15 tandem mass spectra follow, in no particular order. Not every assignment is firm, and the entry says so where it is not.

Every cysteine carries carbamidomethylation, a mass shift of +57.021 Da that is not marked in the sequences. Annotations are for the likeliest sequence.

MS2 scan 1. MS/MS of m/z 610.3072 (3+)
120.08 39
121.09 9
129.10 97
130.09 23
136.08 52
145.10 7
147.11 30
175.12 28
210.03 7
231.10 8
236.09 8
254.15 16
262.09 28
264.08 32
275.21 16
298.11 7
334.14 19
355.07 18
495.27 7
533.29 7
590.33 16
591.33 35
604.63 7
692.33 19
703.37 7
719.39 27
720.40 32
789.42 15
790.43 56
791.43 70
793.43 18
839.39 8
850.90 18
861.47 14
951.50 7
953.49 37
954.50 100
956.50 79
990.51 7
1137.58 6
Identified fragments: no assignments
Suggested sequence: no peptide assigned

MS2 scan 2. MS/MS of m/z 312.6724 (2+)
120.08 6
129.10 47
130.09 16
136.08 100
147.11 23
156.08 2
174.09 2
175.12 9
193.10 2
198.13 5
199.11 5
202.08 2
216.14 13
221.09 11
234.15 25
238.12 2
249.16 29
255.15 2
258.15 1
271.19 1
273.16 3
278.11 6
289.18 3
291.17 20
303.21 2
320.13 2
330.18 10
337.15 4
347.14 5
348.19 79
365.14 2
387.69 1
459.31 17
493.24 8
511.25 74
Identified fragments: no assignments
Suggested sequence: none found

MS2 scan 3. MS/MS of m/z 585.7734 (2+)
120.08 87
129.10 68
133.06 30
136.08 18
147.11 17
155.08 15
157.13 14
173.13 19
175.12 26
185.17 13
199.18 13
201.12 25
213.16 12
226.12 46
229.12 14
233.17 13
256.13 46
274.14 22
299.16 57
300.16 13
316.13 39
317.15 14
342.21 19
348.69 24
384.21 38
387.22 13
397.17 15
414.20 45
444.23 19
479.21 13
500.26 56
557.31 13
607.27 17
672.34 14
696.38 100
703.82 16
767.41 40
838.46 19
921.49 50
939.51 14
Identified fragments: no assignments
Suggested sequence: unknown

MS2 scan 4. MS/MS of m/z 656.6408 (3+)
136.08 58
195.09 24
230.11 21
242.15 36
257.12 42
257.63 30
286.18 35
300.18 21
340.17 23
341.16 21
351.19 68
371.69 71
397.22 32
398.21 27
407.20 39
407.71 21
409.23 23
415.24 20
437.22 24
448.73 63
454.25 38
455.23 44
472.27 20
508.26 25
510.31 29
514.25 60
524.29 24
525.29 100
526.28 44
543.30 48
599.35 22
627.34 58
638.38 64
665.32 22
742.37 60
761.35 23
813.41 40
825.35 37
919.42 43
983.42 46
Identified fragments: no assignments
Suggested sequence: no peptide assigned

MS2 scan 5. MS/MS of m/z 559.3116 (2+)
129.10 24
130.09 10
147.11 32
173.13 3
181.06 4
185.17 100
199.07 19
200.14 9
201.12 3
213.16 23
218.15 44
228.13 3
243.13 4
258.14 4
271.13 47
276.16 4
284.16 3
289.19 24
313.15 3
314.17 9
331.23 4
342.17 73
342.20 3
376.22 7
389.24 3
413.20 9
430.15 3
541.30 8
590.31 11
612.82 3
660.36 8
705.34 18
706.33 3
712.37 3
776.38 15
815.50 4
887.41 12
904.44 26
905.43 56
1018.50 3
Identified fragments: no assignments
Suggested sequence: unknown

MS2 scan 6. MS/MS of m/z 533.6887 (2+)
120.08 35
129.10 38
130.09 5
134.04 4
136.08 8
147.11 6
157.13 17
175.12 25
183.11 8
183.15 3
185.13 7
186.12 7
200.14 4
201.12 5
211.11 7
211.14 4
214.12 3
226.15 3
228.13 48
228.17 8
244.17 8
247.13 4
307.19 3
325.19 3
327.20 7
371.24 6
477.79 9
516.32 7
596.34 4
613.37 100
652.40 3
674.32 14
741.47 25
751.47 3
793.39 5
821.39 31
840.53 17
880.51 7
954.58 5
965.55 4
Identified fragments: no assignments
Suggested sequence: no reliable match

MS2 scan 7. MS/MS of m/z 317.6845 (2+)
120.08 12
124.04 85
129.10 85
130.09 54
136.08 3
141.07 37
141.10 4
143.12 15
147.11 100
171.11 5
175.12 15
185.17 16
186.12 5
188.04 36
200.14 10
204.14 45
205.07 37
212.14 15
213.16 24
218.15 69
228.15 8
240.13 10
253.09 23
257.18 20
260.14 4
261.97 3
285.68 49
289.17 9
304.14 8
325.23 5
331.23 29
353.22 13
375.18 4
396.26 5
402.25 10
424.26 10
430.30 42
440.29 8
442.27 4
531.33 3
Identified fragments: no assignments
Suggested sequence: no confident match

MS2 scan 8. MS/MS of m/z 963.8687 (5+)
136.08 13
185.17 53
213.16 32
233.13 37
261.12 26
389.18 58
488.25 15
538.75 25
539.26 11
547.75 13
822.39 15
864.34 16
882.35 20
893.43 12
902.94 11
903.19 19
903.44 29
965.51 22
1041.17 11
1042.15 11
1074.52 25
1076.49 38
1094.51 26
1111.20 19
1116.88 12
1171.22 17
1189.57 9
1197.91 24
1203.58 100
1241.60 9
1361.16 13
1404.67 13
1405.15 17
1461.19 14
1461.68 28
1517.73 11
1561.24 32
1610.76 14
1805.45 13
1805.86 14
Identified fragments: no assignments
Suggested sequence: not identified

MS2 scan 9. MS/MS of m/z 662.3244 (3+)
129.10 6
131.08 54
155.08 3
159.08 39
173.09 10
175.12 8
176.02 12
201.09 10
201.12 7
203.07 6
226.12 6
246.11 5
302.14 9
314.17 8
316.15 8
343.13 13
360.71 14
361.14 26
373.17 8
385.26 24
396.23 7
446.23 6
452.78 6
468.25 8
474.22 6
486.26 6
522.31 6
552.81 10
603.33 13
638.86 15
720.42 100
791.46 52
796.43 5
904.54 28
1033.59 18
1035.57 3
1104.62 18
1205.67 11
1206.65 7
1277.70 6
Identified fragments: no assignments
Suggested sequence: not identified

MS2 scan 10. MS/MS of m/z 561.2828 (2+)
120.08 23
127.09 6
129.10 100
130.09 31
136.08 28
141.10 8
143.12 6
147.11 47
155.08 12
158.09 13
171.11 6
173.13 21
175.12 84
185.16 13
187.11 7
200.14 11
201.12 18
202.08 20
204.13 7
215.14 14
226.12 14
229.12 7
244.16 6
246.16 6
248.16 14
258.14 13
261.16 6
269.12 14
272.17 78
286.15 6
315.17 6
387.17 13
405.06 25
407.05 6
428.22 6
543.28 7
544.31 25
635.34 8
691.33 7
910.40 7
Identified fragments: no assignments
Suggested sequence: unidentified

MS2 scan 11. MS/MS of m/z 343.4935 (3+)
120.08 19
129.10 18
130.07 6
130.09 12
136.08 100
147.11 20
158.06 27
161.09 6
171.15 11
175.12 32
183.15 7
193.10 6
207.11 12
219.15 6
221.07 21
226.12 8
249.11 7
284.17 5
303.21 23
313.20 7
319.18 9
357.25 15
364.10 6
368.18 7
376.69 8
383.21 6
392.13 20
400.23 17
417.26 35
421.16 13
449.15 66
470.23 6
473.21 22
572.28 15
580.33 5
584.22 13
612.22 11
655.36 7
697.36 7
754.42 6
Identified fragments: no assignments
Suggested sequence: no peptide assigned

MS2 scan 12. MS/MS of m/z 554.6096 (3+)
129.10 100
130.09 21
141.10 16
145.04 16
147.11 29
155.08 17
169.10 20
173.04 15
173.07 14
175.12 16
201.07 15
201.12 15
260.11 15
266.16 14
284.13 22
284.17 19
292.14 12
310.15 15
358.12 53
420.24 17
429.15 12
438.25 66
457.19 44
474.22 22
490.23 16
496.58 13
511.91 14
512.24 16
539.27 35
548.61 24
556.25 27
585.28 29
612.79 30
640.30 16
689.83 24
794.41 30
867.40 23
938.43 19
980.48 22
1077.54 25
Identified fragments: y1 (147.11) | y2 (284.17) | y8 (980.48) | y1-H2O (129.10) | y1-NH3 (130.09) | y2-H2O (266.16) | precursor-H2O+++ (548.61)
Suggested sequence: YYIQNGWPNELHK, probability 70%

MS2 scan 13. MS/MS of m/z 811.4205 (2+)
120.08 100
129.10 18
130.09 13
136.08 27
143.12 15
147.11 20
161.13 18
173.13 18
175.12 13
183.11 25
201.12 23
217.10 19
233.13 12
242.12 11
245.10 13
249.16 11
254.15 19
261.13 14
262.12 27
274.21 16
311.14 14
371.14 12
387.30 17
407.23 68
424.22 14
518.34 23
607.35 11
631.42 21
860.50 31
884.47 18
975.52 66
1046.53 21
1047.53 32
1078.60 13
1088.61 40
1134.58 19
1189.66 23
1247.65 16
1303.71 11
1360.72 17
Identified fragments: no assignments
Suggested sequence: no reliable match

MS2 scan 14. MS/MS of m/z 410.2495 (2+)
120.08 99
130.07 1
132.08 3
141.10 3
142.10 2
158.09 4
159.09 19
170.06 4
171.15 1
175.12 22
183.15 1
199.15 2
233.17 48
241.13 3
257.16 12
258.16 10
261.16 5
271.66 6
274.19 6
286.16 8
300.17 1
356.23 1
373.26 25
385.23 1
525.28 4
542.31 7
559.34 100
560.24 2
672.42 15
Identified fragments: no assignments
Suggested sequence: no reliable match

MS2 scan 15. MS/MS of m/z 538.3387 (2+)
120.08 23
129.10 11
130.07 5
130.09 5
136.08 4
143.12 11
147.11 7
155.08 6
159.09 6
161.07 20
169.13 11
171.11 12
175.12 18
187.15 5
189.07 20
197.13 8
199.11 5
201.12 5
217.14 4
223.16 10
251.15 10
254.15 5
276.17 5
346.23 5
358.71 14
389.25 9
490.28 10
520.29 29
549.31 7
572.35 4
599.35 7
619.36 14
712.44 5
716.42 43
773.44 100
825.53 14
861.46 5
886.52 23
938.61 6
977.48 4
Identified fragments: no assignments
Suggested sequence: none found

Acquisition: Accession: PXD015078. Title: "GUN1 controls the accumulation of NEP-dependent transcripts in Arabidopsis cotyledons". This sample is of Arabidopsis thaliana origin. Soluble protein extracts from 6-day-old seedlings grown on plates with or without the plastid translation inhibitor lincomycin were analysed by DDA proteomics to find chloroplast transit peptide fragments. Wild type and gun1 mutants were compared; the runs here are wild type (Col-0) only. Cleaved with trypsin. Instrument: Q Exactive.